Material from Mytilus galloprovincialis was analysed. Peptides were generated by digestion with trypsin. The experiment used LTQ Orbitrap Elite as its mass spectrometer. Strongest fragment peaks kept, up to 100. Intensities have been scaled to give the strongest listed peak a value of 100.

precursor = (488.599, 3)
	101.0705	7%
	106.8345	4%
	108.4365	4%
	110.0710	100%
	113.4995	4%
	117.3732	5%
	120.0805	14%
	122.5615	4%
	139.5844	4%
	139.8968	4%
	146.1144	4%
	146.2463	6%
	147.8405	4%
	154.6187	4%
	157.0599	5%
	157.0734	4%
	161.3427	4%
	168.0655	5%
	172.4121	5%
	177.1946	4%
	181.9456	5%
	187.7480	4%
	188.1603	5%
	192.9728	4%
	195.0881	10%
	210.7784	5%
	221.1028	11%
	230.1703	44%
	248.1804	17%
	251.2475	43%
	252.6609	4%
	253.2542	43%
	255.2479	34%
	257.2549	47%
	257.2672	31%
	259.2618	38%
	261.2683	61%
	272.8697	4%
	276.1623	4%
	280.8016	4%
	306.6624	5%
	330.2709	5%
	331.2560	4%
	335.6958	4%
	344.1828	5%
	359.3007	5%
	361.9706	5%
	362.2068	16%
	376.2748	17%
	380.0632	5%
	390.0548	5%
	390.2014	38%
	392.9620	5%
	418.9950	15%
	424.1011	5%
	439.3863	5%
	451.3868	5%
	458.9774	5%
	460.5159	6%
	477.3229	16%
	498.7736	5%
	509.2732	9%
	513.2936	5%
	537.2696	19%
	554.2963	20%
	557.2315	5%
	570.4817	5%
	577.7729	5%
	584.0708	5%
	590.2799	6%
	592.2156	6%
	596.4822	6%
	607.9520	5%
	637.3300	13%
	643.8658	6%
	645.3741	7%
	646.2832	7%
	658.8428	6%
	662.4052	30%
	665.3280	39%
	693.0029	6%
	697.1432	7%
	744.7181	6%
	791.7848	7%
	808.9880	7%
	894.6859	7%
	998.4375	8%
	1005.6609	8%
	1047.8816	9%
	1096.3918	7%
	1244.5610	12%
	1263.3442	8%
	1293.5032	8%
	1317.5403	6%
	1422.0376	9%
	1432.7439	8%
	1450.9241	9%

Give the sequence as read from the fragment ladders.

Precursor neutral mass is 1462.775 Da (m/z 488.599, charge state 3+).

Beginning at water plus a proton (19.018), read the y ions from the C-terminus:
y1 376.2748: +357.2570 = K(+229.16)
y2 477.3229: +101.0481 = T
y4 662.4052: +185.0823 = a mass that would fit A + N, or G + Q
From the final y ion to the full peptide (MH+): 801.38 = an open gap

b series, N-terminal end first, starting from the mass of a proton (1.007):
b1 390.2014: +389.1941 = C(+57.02) with the terminal +229.16
b2 537.2696: +147.0682 = F
b3 665.3280: +128.0584 = Q

Joining the ladders at b 665.3280 and y 662.4052: 137.06 = H

So far the sequence reads [+229.1629]-C[+57.0215]FQH<185.0823>TK[+229.1629], with masses in place of the unread parts.

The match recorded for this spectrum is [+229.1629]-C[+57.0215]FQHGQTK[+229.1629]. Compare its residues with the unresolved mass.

185.0823 Da is GQ, whose residues add up to 185.080.
The whole peptide comes to 1462.776 Da, against 1462.775 measured.

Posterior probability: 98%
Matched peaks:
- 101.07: immonium Q
- 110.07: immonium H
- 120.08: immonium F
- 230.17: intact tag
- 362.21: a1
- 376.27: y1
- 390.20: b1
- 477.32: y2
- 509.27: a2
- 537.27: b2
- 637.33: a3
- 645.37: y4-NH3
- 662.41: y4
- 665.33: b3